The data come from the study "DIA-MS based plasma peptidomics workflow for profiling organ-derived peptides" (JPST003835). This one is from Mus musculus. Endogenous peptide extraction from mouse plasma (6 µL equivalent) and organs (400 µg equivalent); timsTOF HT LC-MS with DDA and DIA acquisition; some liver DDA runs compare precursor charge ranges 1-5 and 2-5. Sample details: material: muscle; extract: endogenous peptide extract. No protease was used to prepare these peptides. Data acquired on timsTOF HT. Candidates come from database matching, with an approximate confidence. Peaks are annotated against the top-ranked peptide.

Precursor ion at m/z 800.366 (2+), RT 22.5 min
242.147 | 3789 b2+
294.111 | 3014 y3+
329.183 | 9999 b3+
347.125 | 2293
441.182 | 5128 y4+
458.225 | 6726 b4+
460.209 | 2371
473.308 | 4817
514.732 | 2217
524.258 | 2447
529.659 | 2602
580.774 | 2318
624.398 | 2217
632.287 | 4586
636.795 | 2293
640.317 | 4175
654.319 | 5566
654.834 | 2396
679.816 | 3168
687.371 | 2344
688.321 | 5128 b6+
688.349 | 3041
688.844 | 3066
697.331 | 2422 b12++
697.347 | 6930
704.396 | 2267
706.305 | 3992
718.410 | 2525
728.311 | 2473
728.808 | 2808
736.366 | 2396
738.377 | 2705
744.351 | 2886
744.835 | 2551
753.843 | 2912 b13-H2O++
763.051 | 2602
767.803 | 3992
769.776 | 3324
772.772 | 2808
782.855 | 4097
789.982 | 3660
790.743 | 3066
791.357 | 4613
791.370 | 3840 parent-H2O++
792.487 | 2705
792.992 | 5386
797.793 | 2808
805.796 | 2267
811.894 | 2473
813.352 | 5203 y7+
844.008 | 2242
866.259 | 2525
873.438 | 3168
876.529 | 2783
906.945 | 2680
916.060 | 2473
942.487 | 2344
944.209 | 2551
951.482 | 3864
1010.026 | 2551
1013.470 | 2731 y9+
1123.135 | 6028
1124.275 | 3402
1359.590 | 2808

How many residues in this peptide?
14 residues long.

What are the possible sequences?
{"LQSEETVRESFSMG": 0.99}

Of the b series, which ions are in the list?
b2, b3, b4, b6 and b12.

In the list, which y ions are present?
y3, y4, y7 and y9.

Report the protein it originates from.
Seminal vesicle secretory protein 4 (Svs4, P18419), residues 29 to 42.